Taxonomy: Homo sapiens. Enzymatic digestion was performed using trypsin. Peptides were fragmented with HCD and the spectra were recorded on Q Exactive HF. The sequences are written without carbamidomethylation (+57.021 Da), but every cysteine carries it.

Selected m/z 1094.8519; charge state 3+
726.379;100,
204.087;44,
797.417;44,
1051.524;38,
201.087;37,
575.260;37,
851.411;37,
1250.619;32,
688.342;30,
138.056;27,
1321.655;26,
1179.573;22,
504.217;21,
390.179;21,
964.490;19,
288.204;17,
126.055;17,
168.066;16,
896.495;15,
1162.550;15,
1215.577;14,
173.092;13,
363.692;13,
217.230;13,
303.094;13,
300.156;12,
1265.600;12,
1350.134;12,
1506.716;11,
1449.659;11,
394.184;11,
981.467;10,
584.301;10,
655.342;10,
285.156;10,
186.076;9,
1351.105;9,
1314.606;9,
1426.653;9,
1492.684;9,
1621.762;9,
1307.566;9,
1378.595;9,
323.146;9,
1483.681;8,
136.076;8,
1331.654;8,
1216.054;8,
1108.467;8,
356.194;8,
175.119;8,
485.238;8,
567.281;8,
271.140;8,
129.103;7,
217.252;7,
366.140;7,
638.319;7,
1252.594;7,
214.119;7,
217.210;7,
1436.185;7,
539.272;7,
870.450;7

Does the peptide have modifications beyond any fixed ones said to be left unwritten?
No, nothing to report.

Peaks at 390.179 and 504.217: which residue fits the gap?
A residue mass of 114.043, that of asparagine (N), matches the observed gap of 114.038.

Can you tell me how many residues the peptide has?
33 amino acid residues.

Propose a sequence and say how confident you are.
AEVNGLAAQGKYEGSGEDGGAAAQSLYIANHAY
P(correct): 0.99

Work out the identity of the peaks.
390.18 (y3), 504.22 (y4), 575.26 (y5), 688.34 (y6), 851.41 (y7), 964.49 (y8), 1051.52 (y9), 1179.57 (y10), 1250.62 (y11), 1321.66 (y12), 1621.76 (y16), 1314.61 (y26(2+)), 1350.13 (y27(2+)), 201.09 (b2), 300.16 (b3), 584.30 (b6), 655.34 (b7), 726.38 (b8), 1331.65 (b13), 1162.55 (y10-NH3), 1426.65 (y29-NH3(2+)), 1483.68 (y30-NH3(2+)), 567.28 (b6-NH3), 638.32 (b7-NH3), 173.09 (a2), 214.12 (internal-VN), 271.14 (internal-VNG), 285.16 (internal-NGL), 323.15 (internal-ANH), 356.19 (internal-NGLA), 394.18 (internal-ANHA), 136.08 (Y immonium)

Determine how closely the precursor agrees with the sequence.
Calculated m/z: 1094.8481; error: +3.5 ppm.